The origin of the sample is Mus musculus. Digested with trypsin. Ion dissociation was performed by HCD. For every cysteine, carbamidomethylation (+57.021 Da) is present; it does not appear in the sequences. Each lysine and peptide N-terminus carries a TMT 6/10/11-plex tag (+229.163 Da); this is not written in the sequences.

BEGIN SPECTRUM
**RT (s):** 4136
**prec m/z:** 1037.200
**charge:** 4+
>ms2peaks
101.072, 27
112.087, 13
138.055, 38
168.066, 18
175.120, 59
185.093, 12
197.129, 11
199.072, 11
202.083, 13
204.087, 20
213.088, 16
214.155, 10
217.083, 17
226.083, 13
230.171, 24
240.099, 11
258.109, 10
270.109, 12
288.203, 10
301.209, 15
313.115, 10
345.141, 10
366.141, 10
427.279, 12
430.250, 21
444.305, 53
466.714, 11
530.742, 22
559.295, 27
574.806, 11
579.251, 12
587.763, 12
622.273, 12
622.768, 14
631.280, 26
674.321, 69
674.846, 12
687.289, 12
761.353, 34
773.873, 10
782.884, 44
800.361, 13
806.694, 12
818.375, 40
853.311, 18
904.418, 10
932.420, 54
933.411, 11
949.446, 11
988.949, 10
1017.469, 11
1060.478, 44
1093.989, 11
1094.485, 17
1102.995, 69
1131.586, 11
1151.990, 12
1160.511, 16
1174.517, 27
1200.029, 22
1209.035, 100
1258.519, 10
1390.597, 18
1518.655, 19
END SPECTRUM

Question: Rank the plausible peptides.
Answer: AEEDSGNQNSEQIPDGGGGGGGGS[Phospho]DSEAESSQSSLDLRR, probability 85%; else AEEDSGNQNSEQIPDGGGGGGGGSDS[Phospho]EAESSQSSLDLRR, probability 15%

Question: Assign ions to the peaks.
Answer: [(101.072, "immonium Q"), (112.087, "immonium R-NH3"), (175.120, "y1+"), (185.093, "internal PD-CO"), (199.072, "internal SE-H2O"), (202.083, "internal NS"), (213.088, "internal PD"), (217.083, "internal SE"), (230.171, "cleaved tag"), (240.099, "internal EQ-H2O"), (258.109, "internal EQ"), (270.109, "internal PDG"), (301.209, "b1+"), (345.141, "internal SEQ"), (427.279, "y3-NH3+"), (430.250, "b2+"), (444.305, "y3+"), (559.295, "b3+"), (574.806, "y10++"), (674.321, "b4+"), (674.846, "y12++"), (761.353, "b5+"), (773.873, "y14-H2O++"), (782.884, "y14++"), (800.361, "b6-H2O+"), (818.375, "b6+"), (904.418, "a7+"), (932.420, "b7+"), (988.949, "y20-H3PO4++"), (1017.469, "y21-H3PO4++"), (1060.478, "b8+"), (1102.995, "y24-H3PO4++"), (1131.586, "y10-NH3+"), (1151.990, "y24++"), (1160.511, "y25-H3PO4++"), (1174.517, "b9+"), (1209.035, "y26-H3PO4++"), (1390.597, "b11+"), (1518.655, "b12+")]

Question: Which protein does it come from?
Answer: E3 ubiquitin-protein ligase HECW1 (Hecw1, Q8K4P8), residues 894 to 932.

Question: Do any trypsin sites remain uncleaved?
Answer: 1, after R38.

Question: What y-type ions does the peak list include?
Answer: y1, y3, y10, y12, y14 and y24.